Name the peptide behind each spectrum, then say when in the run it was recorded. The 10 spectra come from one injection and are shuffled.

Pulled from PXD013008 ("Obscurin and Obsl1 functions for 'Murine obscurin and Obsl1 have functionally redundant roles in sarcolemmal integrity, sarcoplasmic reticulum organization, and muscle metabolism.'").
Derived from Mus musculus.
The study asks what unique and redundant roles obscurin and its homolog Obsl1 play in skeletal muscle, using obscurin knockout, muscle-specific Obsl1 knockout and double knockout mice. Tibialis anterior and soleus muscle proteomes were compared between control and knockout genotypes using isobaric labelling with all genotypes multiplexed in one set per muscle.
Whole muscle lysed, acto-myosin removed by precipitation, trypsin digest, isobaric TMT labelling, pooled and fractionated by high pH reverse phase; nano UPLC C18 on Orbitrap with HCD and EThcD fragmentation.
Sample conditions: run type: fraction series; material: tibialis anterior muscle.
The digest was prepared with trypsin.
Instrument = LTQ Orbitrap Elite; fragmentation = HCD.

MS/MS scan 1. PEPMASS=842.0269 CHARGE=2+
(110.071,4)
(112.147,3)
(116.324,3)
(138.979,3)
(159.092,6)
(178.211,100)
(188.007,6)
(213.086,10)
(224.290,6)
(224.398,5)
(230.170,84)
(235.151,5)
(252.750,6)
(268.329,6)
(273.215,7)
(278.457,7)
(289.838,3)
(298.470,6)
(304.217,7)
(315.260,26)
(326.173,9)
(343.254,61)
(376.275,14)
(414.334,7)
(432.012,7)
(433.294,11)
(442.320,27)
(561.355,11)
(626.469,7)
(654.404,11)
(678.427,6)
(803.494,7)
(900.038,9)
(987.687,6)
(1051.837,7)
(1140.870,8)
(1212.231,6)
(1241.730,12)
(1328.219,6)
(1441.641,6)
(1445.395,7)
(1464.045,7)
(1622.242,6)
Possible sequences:
#1 [TMT6plex]-IVPDILLEQGK[TMT6plex] 0.99
Ion assignments:
(110.071,4) [unassigned]
(112.147,3) [unassigned]
(116.324,3) [unassigned]
(138.979,3) [unassigned]
(159.092,6) [unassigned]
(178.211,100) [unassigned]
(188.007,6) [unassigned]
(213.086,10) [unassigned]
(224.290,6) [unassigned]
(224.398,5) [unassigned]
(230.170,84) [cleaved tag]
(235.151,5) [unassigned]
(252.750,6) [unassigned]
(268.329,6) [unassigned]
(273.215,7) [unassigned]
(278.457,7) [unassigned]
(289.838,3) [unassigned]
(298.470,6) [unassigned]
(304.217,7) [unassigned]
(315.260,26) [a1]
(326.173,9) [internal-PDI]
(343.254,61) [b1]
(376.275,14) [y1]
(414.334,7) [unassigned]
(432.012,7) [unassigned]
(433.294,11) [y2]
(442.320,27) [b2]
(561.355,11) [y3]
(626.469,7) [unassigned]
(654.404,11) [b4]
(678.427,6) [unassigned]
(803.494,7) [unassigned]
(900.038,9) [unassigned]
(987.687,6) [unassigned]
(1051.837,7) [unassigned]
(1140.870,8) [unassigned]
(1212.231,6) [unassigned]
(1241.730,12) [y9]
(1328.219,6) [unassigned]
(1441.641,6) [unassigned]
(1445.395,7) [unassigned]
(1464.045,7) [unassigned]
(1622.242,6) [unassigned]
tR = 77.7 min

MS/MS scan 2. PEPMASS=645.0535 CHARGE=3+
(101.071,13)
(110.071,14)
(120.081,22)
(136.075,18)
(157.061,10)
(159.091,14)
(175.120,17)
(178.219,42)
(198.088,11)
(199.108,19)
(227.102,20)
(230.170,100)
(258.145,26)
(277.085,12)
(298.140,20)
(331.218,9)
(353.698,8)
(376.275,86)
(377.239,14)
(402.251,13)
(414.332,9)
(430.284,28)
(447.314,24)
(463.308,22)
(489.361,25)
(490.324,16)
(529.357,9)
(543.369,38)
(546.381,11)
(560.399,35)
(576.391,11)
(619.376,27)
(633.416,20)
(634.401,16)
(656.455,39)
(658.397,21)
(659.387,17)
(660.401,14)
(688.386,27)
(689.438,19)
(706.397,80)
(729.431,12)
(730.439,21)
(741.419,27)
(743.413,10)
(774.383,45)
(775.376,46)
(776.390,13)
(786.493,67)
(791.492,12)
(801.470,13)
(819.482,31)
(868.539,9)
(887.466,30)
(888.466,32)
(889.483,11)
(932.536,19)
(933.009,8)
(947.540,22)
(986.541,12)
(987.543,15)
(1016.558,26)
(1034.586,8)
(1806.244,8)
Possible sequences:
#1 [TMT6plex]-FIESIQSIPEALK[TMT6plex] 0.99
Ion assignments:
(101.071,13) [Imm-Q]
(110.071,14) [unassigned]
(120.081,22) [Imm-F]
(136.075,18) [unassigned]
(157.061,10) [unassigned]
(159.091,14) [unassigned]
(175.120,17) [unassigned]
(178.219,42) [unassigned]
(198.088,11) [unassigned]
(199.108,19) [unassigned]
(227.102,20) [unassigned]
(230.170,100) [cleaved tag]
(258.145,26) [unassigned]
(277.085,12) [unassigned]
(298.140,20) [internal-PEA]
(331.218,9) [unassigned]
(353.698,8) [unassigned]
(376.275,86) [y1]
(377.239,14) [b1]
(402.251,13) [unassigned]
(414.332,9) [unassigned]
(430.284,28) [unassigned]
(447.314,24) [unassigned]
(463.308,22) [unassigned]
(489.361,25) [y2]
(490.324,16) [b2]
(529.357,9) [unassigned]
(543.369,38) [y3-NH3]
(546.381,11) [unassigned]
(560.399,35) [y3]
(576.391,11) [unassigned]
(619.376,27) [unassigned]
(633.416,20) [unassigned]
(634.401,16) [unassigned]
(656.455,39) [unassigned]
(658.397,21) [unassigned]
(659.387,17) [unassigned]
(660.401,14) [unassigned]
(688.386,27) [b4-H2O]
(689.438,19) [y4]
(706.397,80) [b4]
(729.431,12) [unassigned]
(730.439,21) [unassigned]
(741.419,27) [unassigned]
(743.413,10) [unassigned]
(774.383,45) [unassigned]
(775.376,46) [unassigned]
(776.390,13) [unassigned]
(786.493,67) [y5]
(791.492,12) [a5]
(801.470,13) [b5-H2O]
(819.482,31) [b5]
(868.539,9) [unassigned]
(887.466,30) [unassigned]
(888.466,32) [unassigned]
(889.483,11) [unassigned]
(932.536,19) [unassigned]
(933.009,8) [unassigned]
(947.540,22) [b6]
(986.541,12) [unassigned]
(987.543,15) [unassigned]
(1016.558,26) [b7-H2O]
(1034.586,8) [unassigned]
(1806.244,8) [unassigned]
tR = 80.7 min

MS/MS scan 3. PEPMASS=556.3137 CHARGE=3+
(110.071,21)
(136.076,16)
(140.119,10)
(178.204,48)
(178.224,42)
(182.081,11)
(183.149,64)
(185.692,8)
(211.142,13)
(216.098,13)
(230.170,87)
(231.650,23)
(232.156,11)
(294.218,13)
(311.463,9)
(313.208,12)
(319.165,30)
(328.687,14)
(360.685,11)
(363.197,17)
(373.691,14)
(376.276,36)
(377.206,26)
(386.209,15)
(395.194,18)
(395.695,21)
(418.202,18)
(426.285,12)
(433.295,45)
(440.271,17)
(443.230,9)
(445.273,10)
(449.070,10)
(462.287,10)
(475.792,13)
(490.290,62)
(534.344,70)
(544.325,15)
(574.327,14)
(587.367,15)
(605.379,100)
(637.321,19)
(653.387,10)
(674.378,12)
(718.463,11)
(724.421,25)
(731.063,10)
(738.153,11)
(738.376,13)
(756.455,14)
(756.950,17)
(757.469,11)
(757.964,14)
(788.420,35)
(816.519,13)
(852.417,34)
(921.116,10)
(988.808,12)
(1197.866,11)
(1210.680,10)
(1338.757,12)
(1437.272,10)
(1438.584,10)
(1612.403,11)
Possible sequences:
#1 [TMT6plex]-M[Oxidation]IM[Oxidation]TNPIATGK[TMT6plex] 0.99
Ion assignments:
(110.071,21) [unassigned]
(136.076,16) [unassigned]
(140.119,10) [unassigned]
(178.204,48) [unassigned]
(178.224,42) [unassigned]
(182.081,11) [unassigned]
(183.149,64) [unassigned]
(185.692,8) [unassigned]
(211.142,13) [unassigned]
(216.098,13) [unassigned]
(230.170,87) [cleaved tag]
(231.650,23) [unassigned]
(232.156,11) [unassigned]
(294.218,13) [unassigned]
(311.463,9) [unassigned]
(313.208,12) [unassigned]
(319.165,30) [unassigned]
(328.687,14) [unassigned]
(360.685,11) [unassigned]
(363.197,17) [unassigned]
(373.691,14) [unassigned]
(376.276,36) [y1]
(377.206,26) [b1]
(386.209,15) [unassigned]
(395.194,18) [unassigned]
(395.695,21) [unassigned]
(418.202,18) [unassigned]
(426.285,12) [unassigned]
(433.295,45) [y2]
(440.271,17) [unassigned]
(443.230,9) [unassigned]
(445.273,10) [unassigned]
(449.070,10) [unassigned]
(462.287,10) [a2]
(475.792,13) [unassigned]
(490.290,62) [b2]
(534.344,70) [y3]
(544.325,15) [unassigned]
(574.327,14) [unassigned]
(587.367,15) [y4-H2O]
(605.379,100) [y4]
(637.321,19) [b3]
(653.387,10) [unassigned]
(674.378,12) [b4-CH4SO]
(718.463,11) [y5]
(724.421,25) [unassigned]
(731.063,10) [unassigned]
(738.153,11) [unassigned]
(738.376,13) [b4]
(756.455,14) [unassigned]
(756.950,17) [unassigned]
(757.469,11) [unassigned]
(757.964,14) [unassigned]
(788.420,35) [b5-CH4SO]
(816.519,13) [unassigned]
(852.417,34) [b5]
(921.116,10) [unassigned]
(988.808,12) [unassigned]
(1197.866,11) [unassigned]
(1210.680,10) [unassigned]
(1338.757,12) [unassigned]
(1437.272,10) [unassigned]
(1438.584,10) [unassigned]
(1612.403,11) [unassigned]
tR = 36.9 min

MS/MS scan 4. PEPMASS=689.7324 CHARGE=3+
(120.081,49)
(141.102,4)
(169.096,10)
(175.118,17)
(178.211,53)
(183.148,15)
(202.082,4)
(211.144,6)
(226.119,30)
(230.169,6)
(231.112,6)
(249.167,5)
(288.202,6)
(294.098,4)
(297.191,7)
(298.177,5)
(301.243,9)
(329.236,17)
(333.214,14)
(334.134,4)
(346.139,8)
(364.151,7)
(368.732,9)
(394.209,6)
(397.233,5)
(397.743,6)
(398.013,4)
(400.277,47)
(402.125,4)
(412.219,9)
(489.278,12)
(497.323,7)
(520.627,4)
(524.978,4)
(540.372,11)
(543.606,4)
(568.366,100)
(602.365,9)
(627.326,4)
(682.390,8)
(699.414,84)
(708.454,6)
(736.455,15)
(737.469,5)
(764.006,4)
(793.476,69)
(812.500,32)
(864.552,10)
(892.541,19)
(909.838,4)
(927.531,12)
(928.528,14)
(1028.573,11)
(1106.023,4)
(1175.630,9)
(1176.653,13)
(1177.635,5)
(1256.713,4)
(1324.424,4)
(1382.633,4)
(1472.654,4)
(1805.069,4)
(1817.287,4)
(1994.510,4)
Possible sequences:
#1 [TMT6plex]-VAPAPAGVFTDIPISNIR 0.99
Ion assignments:
(120.081,49) [Imm-F]
(141.102,4) [internal-AP-CO]
(169.096,10) [internal-AP]
(175.118,17) [y1]
(178.211,53) [unassigned]
(183.148,15) [internal-IP-CO]
(202.082,4) [internal-SN]
(211.144,6) [internal-IP]
(226.119,30) [internal-PAG]
(230.169,6) [cleaved tag]
(231.112,6) [unassigned]
(249.167,5) [unassigned]
(288.202,6) [y2]
(294.098,4) [unassigned]
(297.191,7) [unassigned]
(298.177,5) [internal-PIS]
(301.243,9) [a1]
(329.236,17) [b1]
(333.214,14) [unassigned]
(334.134,4) [unassigned]
(346.139,8) [internal-FTD-H2O]
(364.151,7) [internal-FTD]
(368.732,9) [unassigned]
(394.209,6) [internal-PAPAG]
(397.233,5) [unassigned]
(397.743,6) [y7-H2O(2+)]
(398.013,4) [unassigned]
(400.277,47) [b2]
(402.125,4) [unassigned]
(412.219,9) [internal-PISN]
(489.278,12) [y4]
(497.323,7) [b3]
(520.627,4) [unassigned]
(524.978,4) [unassigned]
(540.372,11) [a4]
(543.606,4) [unassigned]
(568.366,100) [b4]
(602.365,9) [y5]
(627.326,4) [unassigned]
(682.390,8) [y6-NH3]
(699.414,84) [y6]
(708.454,6) [unassigned]
(736.455,15) [b6]
(737.469,5) [unassigned]
(764.006,4) [unassigned]
(793.476,69) [b7]
(812.500,32) [y7]
(864.552,10) [a8]
(892.541,19) [b8]
(909.838,4) [unassigned]
(927.531,12) [y8]
(928.528,14) [y8 M+1]
(1028.573,11) [y9]
(1106.023,4) [unassigned]
(1175.630,9) [y10]
(1176.653,13) [unassigned]
(1177.635,5) [unassigned]
(1256.713,4) [y11-H2O]
(1324.424,4) [unassigned]
(1382.633,4) [unassigned]
(1472.654,4) [unassigned]
(1805.069,4) [unassigned]
(1817.287,4) [unassigned]
(1994.510,4) [unassigned]
tR = 75.8 min

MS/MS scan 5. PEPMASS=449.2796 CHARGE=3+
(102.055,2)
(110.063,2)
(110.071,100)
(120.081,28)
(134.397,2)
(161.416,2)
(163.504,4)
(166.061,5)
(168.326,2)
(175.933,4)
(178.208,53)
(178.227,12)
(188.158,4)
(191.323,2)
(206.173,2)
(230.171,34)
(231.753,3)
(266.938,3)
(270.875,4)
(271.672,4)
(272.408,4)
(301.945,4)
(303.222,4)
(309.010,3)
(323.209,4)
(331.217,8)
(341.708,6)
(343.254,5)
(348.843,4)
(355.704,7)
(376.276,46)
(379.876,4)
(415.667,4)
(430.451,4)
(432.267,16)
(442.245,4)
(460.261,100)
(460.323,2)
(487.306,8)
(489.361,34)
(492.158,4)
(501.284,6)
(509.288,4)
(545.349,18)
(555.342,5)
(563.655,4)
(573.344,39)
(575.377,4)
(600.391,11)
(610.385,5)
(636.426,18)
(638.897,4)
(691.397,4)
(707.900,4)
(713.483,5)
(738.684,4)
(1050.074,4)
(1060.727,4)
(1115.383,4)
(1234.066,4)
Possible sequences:
#1 [TMT6plex]-TEIHFLK[TMT6plex] 0.99
Ion assignments:
(102.055,2) [Imm-E]
(110.063,2) [unassigned]
(110.071,100) [Imm-H]
(120.081,28) [Imm-F]
(134.397,2) [unassigned]
(161.416,2) [unassigned]
(163.504,4) [unassigned]
(166.061,5) [unassigned]
(168.326,2) [unassigned]
(175.933,4) [unassigned]
(178.208,53) [unassigned]
(178.227,12) [unassigned]
(188.158,4) [unassigned]
(191.323,2) [unassigned]
(206.173,2) [unassigned]
(230.171,34) [cleaved tag]
(231.753,3) [unassigned]
(266.938,3) [unassigned]
(270.875,4) [unassigned]
(271.672,4) [unassigned]
(272.408,4) [unassigned]
(301.945,4) [unassigned]
(303.222,4) [a1]
(309.010,3) [unassigned]
(323.209,4) [unassigned]
(331.217,8) [b1]
(341.708,6) [unassigned]
(343.254,5) [unassigned]
(348.843,4) [unassigned]
(355.704,7) [b4(2+)]
(376.276,46) [y1]
(379.876,4) [unassigned]
(415.667,4) [unassigned]
(430.451,4) [unassigned]
(432.267,16) [a2]
(442.245,4) [b2-H2O]
(460.261,100) [b2]
(460.323,2) [unassigned]
(487.306,8) [unassigned]
(489.361,34) [y2]
(492.158,4) [unassigned]
(501.284,6) [unassigned]
(509.288,4) [unassigned]
(545.349,18) [a3]
(555.342,5) [unassigned]
(563.655,4) [unassigned]
(573.344,39) [b3]
(575.377,4) [unassigned]
(600.391,11) [unassigned]
(610.385,5) [unassigned]
(636.426,18) [y3]
(638.897,4) [unassigned]
(691.397,4) [unassigned]
(707.900,4) [unassigned]
(713.483,5) [unassigned]
(738.684,4) [unassigned]
(1050.074,4) [unassigned]
(1060.727,4) [unassigned]
(1115.383,4) [unassigned]
(1234.066,4) [unassigned]
tR = 48.4 min

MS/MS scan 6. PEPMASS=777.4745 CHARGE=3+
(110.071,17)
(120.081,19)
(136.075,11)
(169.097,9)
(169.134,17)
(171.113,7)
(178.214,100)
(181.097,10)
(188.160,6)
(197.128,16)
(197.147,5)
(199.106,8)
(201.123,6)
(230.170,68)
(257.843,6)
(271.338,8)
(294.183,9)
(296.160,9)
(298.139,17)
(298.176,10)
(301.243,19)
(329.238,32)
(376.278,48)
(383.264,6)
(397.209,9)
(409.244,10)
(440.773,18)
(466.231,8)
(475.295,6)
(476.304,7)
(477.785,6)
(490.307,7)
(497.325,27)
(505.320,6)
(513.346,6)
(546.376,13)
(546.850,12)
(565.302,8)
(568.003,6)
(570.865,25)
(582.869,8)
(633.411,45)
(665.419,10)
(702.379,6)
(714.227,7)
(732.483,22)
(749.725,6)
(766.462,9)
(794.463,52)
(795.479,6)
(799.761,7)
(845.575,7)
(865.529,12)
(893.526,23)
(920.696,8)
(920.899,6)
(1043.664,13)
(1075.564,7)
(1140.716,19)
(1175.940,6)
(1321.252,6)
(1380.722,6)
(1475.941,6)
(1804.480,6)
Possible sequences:
#1 [TMT6plex]-VPAPAEVPVTPPTLVSGLK[TMT6plex] 0.99
Ion assignments:
(110.071,17) [unassigned]
(120.081,19) [unassigned]
(136.075,11) [unassigned]
(169.097,9) [unassigned]
(169.134,17) [unassigned]
(171.113,7) [unassigned]
(178.214,100) [unassigned]
(181.097,10) [unassigned]
(188.160,6) [unassigned]
(197.128,16) [unassigned]
(197.147,5) [unassigned]
(199.106,8) [unassigned]
(201.123,6) [unassigned]
(230.170,68) [cleaved tag]
(257.843,6) [unassigned]
(271.338,8) [unassigned]
(294.183,9) [unassigned]
(296.160,9) [internal-TPP]
(298.139,17) [internal-PAE]
(298.176,10) [internal-PVT]
(301.243,19) [a1]
(329.238,32) [b1]
(376.278,48) [y1]
(383.264,6) [unassigned]
(397.209,9) [internal-PAEV]
(409.244,10) [internal-PPTL]
(440.773,18) [unassigned]
(466.231,8) [internal-PAPAE]
(475.295,6) [unassigned]
(476.304,7) [unassigned]
(477.785,6) [unassigned]
(490.307,7) [unassigned]
(497.325,27) [b3]
(505.320,6) [unassigned]
(513.346,6) [unassigned]
(546.376,13) [y3]
(546.850,12) [unassigned]
(565.302,8) [internal-PAPAEV]
(568.003,6) [unassigned]
(570.865,25) [y9(2+)]
(582.869,8) [unassigned]
(633.411,45) [y4]
(665.419,10) [b5]
(702.379,6) [unassigned]
(714.227,7) [unassigned]
(732.483,22) [y5]
(749.725,6) [unassigned]
(766.462,9) [a6]
(794.463,52) [b6]
(795.479,6) [unassigned]
(799.761,7) [unassigned]
(845.575,7) [y6]
(865.529,12) [a7]
(893.526,23) [b7]
(920.696,8) [unassigned]
(920.899,6) [unassigned]
(1043.664,13) [y8]
(1075.564,7) [unassigned]
(1140.716,19) [y9]
(1175.940,6) [unassigned]
(1321.252,6) [unassigned]
(1380.722,6) [unassigned]
(1475.941,6) [unassigned]
(1804.480,6) [unassigned]
tR = 78.5 min

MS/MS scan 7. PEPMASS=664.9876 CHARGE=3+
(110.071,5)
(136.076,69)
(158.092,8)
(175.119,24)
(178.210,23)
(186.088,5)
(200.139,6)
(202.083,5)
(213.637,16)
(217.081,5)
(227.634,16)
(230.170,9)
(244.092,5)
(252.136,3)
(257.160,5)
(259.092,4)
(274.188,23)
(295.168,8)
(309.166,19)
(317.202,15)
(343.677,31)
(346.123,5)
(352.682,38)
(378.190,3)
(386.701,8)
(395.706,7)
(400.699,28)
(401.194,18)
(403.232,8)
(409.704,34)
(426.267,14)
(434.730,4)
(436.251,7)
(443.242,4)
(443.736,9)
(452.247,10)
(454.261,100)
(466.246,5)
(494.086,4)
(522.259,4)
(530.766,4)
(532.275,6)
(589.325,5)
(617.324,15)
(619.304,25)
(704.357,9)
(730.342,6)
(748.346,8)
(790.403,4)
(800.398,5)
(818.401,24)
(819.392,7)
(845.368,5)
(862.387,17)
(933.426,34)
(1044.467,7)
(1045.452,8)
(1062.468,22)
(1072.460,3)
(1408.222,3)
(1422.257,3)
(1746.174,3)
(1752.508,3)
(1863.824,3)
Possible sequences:
#1 [TMT6plex]-SHYSNIEANESEEVR 0.99
Ion assignments:
(110.071,5) [Imm-H]
(136.076,69) [Imm-Y]
(158.092,8) [y1-NH3]
(175.119,24) [y1]
(178.210,23) [unassigned]
(186.088,5) [internal-AN]
(200.139,6) [unassigned]
(202.083,5) [internal-SN]
(213.637,16) [unassigned]
(217.081,5) [internal-ES]
(227.634,16) [b2(2+)]
(230.170,9) [cleaved tag]
(244.092,5) [internal-NE]
(252.136,3) [unassigned]
(257.160,5) [y2-NH3]
(259.092,4) [internal-EE]
(274.188,23) [y2]
(295.168,8) [unassigned]
(309.166,19) [b3(2+)]
(317.202,15) [b1]
(343.677,31) [b4-H2O(2+)]
(346.123,5) [internal-ESE]
(352.682,38) [b4(2+)]
(378.190,3) [unassigned]
(386.701,8) [unassigned]
(395.706,7) [unassigned]
(400.699,28) [b5-H2O(2+)]
(401.194,18) [b5-NH3(2+)]
(403.232,8) [y3]
(409.704,34) [b5(2+)]
(426.267,14) [a2]
(434.730,4) [unassigned]
(436.251,7) [b2-H2O]
(443.242,4) [unassigned]
(443.736,9) [unassigned]
(452.247,10) [unassigned]
(454.261,100) [b2]
(466.246,5) [b6(2+)]
(494.086,4) [unassigned]
(522.259,4) [b7-NH3(2+)]
(530.766,4) [b7(2+)]
(532.275,6) [y4]
(589.325,5) [a3]
(617.324,15) [b3]
(619.304,25) [y5]
(704.357,9) [b4]
(730.342,6) [y6-H2O]
(748.346,8) [y6]
(790.403,4) [a5]
(800.398,5) [unassigned]
(818.401,24) [b5]
(819.392,7) [unassigned]
(845.368,5) [y7-NH3]
(862.387,17) [y7]
(933.426,34) [y8]
(1044.467,7) [y9-H2O]
(1045.452,8) [y9-NH3]
(1062.468,22) [y9]
(1072.460,3) [unassigned]
(1408.222,3) [unassigned]
(1422.257,3) [unassigned]
(1746.174,3) [unassigned]
(1752.508,3) [unassigned]
(1863.824,3) [unassigned]
tR = 20.8 min

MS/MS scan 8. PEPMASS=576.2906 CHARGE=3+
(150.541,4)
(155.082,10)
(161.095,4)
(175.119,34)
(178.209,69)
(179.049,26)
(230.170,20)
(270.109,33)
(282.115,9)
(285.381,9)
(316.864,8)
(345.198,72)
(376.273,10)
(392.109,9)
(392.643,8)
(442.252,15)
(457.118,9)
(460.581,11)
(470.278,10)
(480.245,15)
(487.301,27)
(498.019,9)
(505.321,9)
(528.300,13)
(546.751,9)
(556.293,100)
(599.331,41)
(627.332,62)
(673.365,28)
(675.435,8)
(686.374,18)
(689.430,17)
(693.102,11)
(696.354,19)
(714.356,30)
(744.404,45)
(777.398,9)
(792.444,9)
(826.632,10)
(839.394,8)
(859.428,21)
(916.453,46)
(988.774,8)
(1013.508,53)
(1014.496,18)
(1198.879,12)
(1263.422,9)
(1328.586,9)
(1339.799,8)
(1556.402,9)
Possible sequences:
#1 [TMT6plex]-DPNASPGDAGEQAIR 0.99
Ion assignments:
(150.541,4) [unassigned]
(155.082,10) [internal-PG]
(161.095,4) [unassigned]
(175.119,34) [y1]
(178.209,69) [unassigned]
(179.049,26) [unassigned]
(230.170,20) [cleaved tag]
(270.109,33) [internal-PGD]
(282.115,9) [unassigned]
(285.381,9) [unassigned]
(316.864,8) [unassigned]
(345.198,72) [b1]
(376.273,10) [unassigned]
(392.109,9) [unassigned]
(392.643,8) [unassigned]
(442.252,15) [b2]
(457.118,9) [unassigned]
(460.581,11) [unassigned]
(470.278,10) [y4-NH3]
(480.245,15) [unassigned]
(487.301,27) [y4]
(498.019,9) [unassigned]
(505.321,9) [unassigned]
(528.300,13) [a3]
(546.751,9) [unassigned]
(556.293,100) [b3]
(599.331,41) [unassigned]
(627.332,62) [b4]
(673.365,28) [y6]
(675.435,8) [unassigned]
(686.374,18) [a5]
(689.430,17) [unassigned]
(693.102,11) [unassigned]
(696.354,19) [b5-H2O]
(714.356,30) [b5]
(744.404,45) [y7]
(777.398,9) [unassigned]
(792.444,9) [unassigned]
(826.632,10) [unassigned]
(839.394,8) [unassigned]
(859.428,21) [y8]
(916.453,46) [y9]
(988.774,8) [unassigned]
(1013.508,53) [y10]
(1014.496,18) [unassigned]
(1198.879,12) [unassigned]
(1263.422,9) [unassigned]
(1328.586,9) [unassigned]
(1339.799,8) [unassigned]
(1556.402,9) [unassigned]
tR = 20.8 min

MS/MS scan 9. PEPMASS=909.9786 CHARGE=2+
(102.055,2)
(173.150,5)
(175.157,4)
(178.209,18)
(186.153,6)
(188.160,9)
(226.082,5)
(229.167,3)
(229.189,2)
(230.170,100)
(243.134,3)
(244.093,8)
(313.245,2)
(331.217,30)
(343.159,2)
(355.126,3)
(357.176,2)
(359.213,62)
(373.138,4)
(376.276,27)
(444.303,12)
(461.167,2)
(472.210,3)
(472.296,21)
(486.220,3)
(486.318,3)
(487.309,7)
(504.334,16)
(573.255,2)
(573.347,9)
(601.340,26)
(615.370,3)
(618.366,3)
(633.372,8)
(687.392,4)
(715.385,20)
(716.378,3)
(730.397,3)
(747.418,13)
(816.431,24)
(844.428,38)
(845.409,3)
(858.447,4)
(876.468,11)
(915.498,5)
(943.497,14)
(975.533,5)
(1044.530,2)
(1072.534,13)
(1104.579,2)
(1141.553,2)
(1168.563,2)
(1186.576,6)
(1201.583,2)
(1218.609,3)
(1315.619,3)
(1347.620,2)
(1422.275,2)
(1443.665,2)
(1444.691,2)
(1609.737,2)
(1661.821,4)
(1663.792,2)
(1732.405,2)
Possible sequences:
#1 [TMT6plex]-ELENEVENEQK[TMT6plex] 0.99
Ion assignments:
(102.055,2) [Imm-E]
(173.150,5) [unassigned]
(175.157,4) [unassigned]
(178.209,18) [unassigned]
(186.153,6) [unassigned]
(188.160,9) [unassigned]
(226.082,5) [internal-EN-H2O]
(229.167,3) [unassigned]
(229.189,2) [unassigned]
(230.170,100) [cleaved tag]
(243.134,3) [internal-LE]
(244.093,8) [internal-EN]
(313.245,2) [unassigned]
(331.217,30) [a1]
(343.159,2) [internal-NEV]
(355.126,3) [internal-ENE-H2O]
(357.176,2) [internal-LEN]
(359.213,62) [b1]
(373.138,4) [internal-ENE]
(376.276,27) [y1]
(444.303,12) [a2]
(461.167,2) [unassigned]
(472.210,3) [unassigned]
(472.296,21) [b2]
(486.220,3) [internal-LENE]
(486.318,3) [unassigned]
(487.309,7) [y2-NH3]
(504.334,16) [y2]
(573.255,2) [unassigned]
(573.347,9) [a3]
(601.340,26) [b3]
(615.370,3) [y3-H2O]
(618.366,3) [unassigned]
(633.372,8) [y3]
(687.392,4) [unassigned]
(715.385,20) [b4]
(716.378,3) [unassigned]
(730.397,3) [y4-NH3]
(747.418,13) [y4]
(816.431,24) [a5]
(844.428,38) [b5]
(845.409,3) [unassigned]
(858.447,4) [y5-H2O]
(876.468,11) [y5]
(915.498,5) [a6]
(943.497,14) [b6]
(975.533,5) [y6]
(1044.530,2) [unassigned]
(1072.534,13) [b7]
(1104.579,2) [y7]
(1141.553,2) [unassigned]
(1168.563,2) [b8-H2O]
(1186.576,6) [b8]
(1201.583,2) [y8-NH3]
(1218.609,3) [y8]
(1315.619,3) [b9]
(1347.620,2) [unassigned]
(1422.275,2) [unassigned]
(1443.665,2) [b10]
(1444.691,2) [unassigned]
(1609.737,2) [unassigned]
(1661.821,4) [unassigned]
(1663.792,2) [unassigned]
(1732.405,2) [unassigned]
tR = 30.7 min

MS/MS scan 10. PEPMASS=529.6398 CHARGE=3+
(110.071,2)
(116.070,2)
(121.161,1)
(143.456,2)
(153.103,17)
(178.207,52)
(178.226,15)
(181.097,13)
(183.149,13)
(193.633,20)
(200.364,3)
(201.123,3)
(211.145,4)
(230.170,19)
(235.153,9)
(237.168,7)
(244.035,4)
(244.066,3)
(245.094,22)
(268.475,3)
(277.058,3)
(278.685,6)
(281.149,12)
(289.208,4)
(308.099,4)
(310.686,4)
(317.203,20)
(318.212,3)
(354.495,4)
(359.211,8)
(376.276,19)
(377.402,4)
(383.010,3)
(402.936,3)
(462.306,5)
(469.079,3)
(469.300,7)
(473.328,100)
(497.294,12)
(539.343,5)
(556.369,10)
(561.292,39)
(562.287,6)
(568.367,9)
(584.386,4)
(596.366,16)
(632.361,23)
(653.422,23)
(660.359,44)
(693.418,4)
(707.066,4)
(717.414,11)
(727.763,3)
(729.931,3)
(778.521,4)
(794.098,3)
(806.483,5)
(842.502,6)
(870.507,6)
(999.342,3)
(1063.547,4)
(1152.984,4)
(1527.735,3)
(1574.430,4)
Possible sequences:
#1 [TMT6plex]-SPM[Oxidation]VPLPM[Oxidation]PK[TMT6plex] 0.99
Ion assignments:
(110.071,2) [unassigned]
(116.070,2) [unassigned]
(121.161,1) [unassigned]
(143.456,2) [unassigned]
(153.103,17) [unassigned]
(178.207,52) [unassigned]
(178.226,15) [unassigned]
(181.097,13) [unassigned]
(183.149,13) [unassigned]
(193.633,20) [unassigned]
(200.364,3) [unassigned]
(201.123,3) [unassigned]
(211.145,4) [unassigned]
(230.170,19) [cleaved tag]
(235.153,9) [unassigned]
(237.168,7) [y2(2+)]
(244.035,4) [unassigned]
(244.066,3) [unassigned]
(245.094,22) [unassigned]
(268.475,3) [unassigned]
(277.058,3) [unassigned]
(278.685,6) [y3-CH4SO(2+)]
(281.149,12) [unassigned]
(289.208,4) [a1]
(308.099,4) [unassigned]
(310.686,4) [y3(2+)]
(317.203,20) [b1]
(318.212,3) [unassigned]
(354.495,4) [unassigned]
(359.211,8) [y4(2+)]
(376.276,19) [y1]
(377.402,4) [unassigned]
(383.010,3) [unassigned]
(402.936,3) [unassigned]
(462.306,5) [unassigned]
(469.079,3) [unassigned]
(469.300,7) [unassigned]
(473.328,100) [y2]
(497.294,12) [b3-CH4SO]
(539.343,5) [unassigned]
(556.369,10) [y3-CH4SO]
(561.292,39) [b3]
(562.287,6) [unassigned]
(568.367,9) [unassigned]
(584.386,4) [unassigned]
(596.366,16) [unassigned]
(632.361,23) [a4]
(653.422,23) [y4-CH4SO]
(660.359,44) [b4]
(693.418,4) [b5-CH4SO]
(707.066,4) [unassigned]
(717.414,11) [y4]
(727.763,3) [unassigned]
(729.931,3) [unassigned]
(778.521,4) [unassigned]
(794.098,3) [unassigned]
(806.483,5) [unassigned]
(842.502,6) [unassigned]
(870.507,6) [unassigned]
(999.342,3) [unassigned]
(1063.547,4) [unassigned]
(1152.984,4) [unassigned]
(1527.735,3) [unassigned]
(1574.430,4) [unassigned]
tR = 45.7 min